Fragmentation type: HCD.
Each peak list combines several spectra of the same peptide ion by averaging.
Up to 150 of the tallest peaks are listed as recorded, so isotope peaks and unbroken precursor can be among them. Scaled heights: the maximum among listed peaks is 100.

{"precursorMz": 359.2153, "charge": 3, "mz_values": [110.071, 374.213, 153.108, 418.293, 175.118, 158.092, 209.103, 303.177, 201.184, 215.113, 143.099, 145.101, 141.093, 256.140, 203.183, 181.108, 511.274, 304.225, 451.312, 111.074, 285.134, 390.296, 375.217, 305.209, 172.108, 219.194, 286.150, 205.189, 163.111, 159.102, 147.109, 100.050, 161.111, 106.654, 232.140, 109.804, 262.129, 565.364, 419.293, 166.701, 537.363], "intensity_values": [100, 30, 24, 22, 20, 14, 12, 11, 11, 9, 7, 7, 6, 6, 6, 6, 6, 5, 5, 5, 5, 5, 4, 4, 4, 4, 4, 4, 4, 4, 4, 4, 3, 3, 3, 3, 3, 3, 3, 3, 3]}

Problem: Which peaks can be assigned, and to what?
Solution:
110.071: imm H
111.074: imm H iso1
158.092: y_1-NH3+
175.118: y_1+
181.108: internal HA-CO
209.103: internal HA
215.113: y_2-NH3+
232.140: y_2+
256.140: y_5++
285.134: internal FH
286.150: y_3-NH3+
303.177: y_3+
305.209: cleaved tag
374.213: y_4+
375.217: y_4+ iso1
390.296: a_1+
418.293: b_1+
419.293: b_1+ iso1
511.274: y_5+
537.363: a_2+
565.364: b_2+

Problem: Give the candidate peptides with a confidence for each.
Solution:
* [+304.2054]-LFHAAGR (confidence 0.99)

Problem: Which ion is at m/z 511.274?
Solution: Identity of m/z 511.274: y_5+ - the last 5 residues (HAAGR), charge 1+.

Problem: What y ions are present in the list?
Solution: y1, y2, y3, y4 and y5.

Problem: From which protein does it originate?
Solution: 3-isopropylmalate dehydratase large subunit, chloroplastic (IIL1, Q94AR8), residues 390 to 396.

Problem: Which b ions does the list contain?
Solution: b1 and b2.